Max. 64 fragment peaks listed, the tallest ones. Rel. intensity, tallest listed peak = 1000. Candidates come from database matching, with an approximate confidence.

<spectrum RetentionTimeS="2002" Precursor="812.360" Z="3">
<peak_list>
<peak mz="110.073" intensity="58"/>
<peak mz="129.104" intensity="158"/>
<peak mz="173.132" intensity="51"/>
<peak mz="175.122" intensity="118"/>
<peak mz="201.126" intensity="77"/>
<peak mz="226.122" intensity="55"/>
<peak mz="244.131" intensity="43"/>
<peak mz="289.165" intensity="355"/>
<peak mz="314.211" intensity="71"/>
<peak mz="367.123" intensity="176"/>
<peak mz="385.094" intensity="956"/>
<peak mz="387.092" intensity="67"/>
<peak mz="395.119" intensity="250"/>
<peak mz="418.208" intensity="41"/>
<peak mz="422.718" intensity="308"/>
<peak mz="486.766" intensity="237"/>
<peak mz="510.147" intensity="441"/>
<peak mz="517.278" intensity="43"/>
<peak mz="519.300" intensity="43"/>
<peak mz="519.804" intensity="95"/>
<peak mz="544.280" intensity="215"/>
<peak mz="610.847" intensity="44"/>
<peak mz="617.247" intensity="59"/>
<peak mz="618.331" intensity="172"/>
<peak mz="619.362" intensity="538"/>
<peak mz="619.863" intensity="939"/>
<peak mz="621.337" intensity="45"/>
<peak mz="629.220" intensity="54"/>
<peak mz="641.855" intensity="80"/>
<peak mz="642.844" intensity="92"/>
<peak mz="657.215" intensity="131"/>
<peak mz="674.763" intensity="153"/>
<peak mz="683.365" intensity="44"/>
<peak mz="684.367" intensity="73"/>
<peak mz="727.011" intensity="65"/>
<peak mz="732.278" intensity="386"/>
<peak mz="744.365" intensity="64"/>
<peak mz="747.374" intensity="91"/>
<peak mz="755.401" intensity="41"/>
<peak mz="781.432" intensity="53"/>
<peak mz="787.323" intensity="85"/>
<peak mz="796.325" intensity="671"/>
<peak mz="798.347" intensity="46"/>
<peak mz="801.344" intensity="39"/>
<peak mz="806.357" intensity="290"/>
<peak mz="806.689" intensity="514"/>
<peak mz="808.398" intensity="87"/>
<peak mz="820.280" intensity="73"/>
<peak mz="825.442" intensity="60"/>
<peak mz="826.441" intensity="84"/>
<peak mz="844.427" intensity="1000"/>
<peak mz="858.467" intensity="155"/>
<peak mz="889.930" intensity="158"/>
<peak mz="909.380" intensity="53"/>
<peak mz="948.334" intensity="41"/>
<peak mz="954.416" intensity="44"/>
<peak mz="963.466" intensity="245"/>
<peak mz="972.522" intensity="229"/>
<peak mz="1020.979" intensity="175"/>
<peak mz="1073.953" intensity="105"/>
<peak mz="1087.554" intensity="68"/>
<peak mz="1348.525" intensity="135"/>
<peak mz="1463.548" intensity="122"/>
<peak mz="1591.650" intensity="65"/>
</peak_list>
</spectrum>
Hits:
1. C(pyrocam)GGHDFYQREDDKPETVENR: 70%
Assigned peaks: 844.427 [y7+] | 796.325 [b13++] | 806.689 [precursor-NH3+++] | 510.147 [b5+] | 732.278 [b12++] | 289.165 [y2+] | 422.718 [y7++] | 806.357 [precursor-H2O+++] | 395.119 [b4+] | 963.466 [y15++] | 486.766 [y8++] | 972.522 [y8+] | 544.280 [y9++] | 367.123 [a4+] | 1020.979 [y16++] | 618.331 [y5+] | 889.930 [y14++] | 674.763 [b11++] | 1348.525 [b11+] | 657.215 [b6+] | 1463.548 [b12+] | 175.122 [y1+] | 1073.953 [b18++] | 747.374 [y6+] | 808.398 [y13++] | 787.323 [b13-H2O++] | 201.126 [int. TV] | 820.280 [b7+] | 1087.554 [y9+] | 1591.650 [b13+] | 744.365 [y12++] | 617.247 [b10++] | 110.073 [imm(H)] | 629.220 [a6+] | 909.380 [b15++] | 173.132 [int. TV-CO] | 244.131 [int. DK] | 517.278 [y4+] | 418.208 [y3+]

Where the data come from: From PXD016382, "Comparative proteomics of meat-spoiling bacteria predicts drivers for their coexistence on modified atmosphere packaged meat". Recorded for this sample: material: bacterial cells; medium: meat simulation medium; time: exponential growth phase. Protein digestion was performed with trypsin. Measured on Q Exactive HF-X (HCD).